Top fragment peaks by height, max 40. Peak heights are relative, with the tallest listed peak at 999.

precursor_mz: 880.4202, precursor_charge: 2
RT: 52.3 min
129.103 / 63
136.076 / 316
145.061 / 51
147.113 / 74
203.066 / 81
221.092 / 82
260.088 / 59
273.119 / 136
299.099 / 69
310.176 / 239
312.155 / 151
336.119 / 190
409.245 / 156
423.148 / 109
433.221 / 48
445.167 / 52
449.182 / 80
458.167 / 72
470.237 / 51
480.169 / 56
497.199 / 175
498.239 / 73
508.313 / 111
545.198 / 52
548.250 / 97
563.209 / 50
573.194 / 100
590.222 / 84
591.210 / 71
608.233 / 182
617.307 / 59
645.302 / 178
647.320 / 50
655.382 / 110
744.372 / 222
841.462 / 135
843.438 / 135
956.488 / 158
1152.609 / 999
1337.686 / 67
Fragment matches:
147.113: y1 +K
310.176: y2 +Y
409.245: y3 +V
508.313: y4 +V
655.382: y5 +F
841.462: y6 +W
956.488: y7 +D
1152.609: y9 +PV
1337.686: y11 +GQ
221.092: b2 +YG
336.119: b3 +D
423.148: b4 +S
480.169: b5 +G
608.233: b6 +Q
129.103: y1-18
470.237: y7-17^2
590.222: b6-18
591.210: b6-17
145.061: int(SG)
203.066: int(DS)
260.088: int(GDS)
273.119: int(SGQ)
312.155: int(PVD)
433.221: int(WFV)
449.182: int(DWF)
548.250: int(VDWF)
645.302: int(PVDWF)
744.372: int(PVDWFV)
136.076: Imm-Y
Ranking: {"YGDSGQPVDWFVVYK": "99%"}
Modified residues: none | Molecular formula: C84H114N18O24 | Monoisotopic mass: 1758.8253 Da | Error: +0.3 ppm | Bond coverage: 12 of 14 | Species: Homo sapiens

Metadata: The sample was obtained from Homo sapiens. Fragmentation used: HCD.